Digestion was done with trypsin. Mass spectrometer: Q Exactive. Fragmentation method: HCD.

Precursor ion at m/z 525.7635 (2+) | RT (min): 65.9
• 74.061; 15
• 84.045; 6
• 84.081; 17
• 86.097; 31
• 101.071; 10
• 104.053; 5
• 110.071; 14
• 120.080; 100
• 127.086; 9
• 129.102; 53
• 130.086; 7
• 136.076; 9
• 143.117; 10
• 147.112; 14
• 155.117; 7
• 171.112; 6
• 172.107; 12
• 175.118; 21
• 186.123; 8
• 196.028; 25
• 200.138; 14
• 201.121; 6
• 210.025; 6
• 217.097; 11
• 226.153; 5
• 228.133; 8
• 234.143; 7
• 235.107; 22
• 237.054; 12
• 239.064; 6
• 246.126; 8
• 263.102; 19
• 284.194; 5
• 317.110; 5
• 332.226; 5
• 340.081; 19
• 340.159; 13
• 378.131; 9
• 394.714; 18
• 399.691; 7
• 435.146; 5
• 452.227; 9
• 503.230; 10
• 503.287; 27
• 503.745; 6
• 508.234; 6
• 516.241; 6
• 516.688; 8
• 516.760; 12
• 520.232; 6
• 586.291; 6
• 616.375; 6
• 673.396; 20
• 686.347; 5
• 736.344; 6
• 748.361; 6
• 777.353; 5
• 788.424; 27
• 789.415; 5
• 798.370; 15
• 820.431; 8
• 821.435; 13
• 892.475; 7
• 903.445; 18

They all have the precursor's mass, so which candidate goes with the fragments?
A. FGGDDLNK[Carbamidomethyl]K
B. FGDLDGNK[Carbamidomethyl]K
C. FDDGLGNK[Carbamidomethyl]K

FDDGLGNK[Carbamidomethyl]K, candidate C. b and y ions with a match: 5 for A, 5 for B and 12 for C.

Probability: 0.90
Fragment ions:
  84.081 immonium K-NH3
  86.097 immonium L/I
  120.080 immonium F
  129.102 y(1)-H2O
  130.086 y(1)-NH3
  143.117 int(GL-CO)
  147.112 y(1)
  171.112 int(GL)
  228.133 int(GLG)
  235.107 a(2)
  263.102 b(2)
  332.226 y(2)
  378.131 b(3)
  394.714 y(7)++
  435.146 b(4)
  452.227 y(8)++
  503.287 y(4)
  516.760 precursor-H2O++
  616.375 y(5)
  673.396 y(6)
  788.424 y(7)
  903.445 y(8)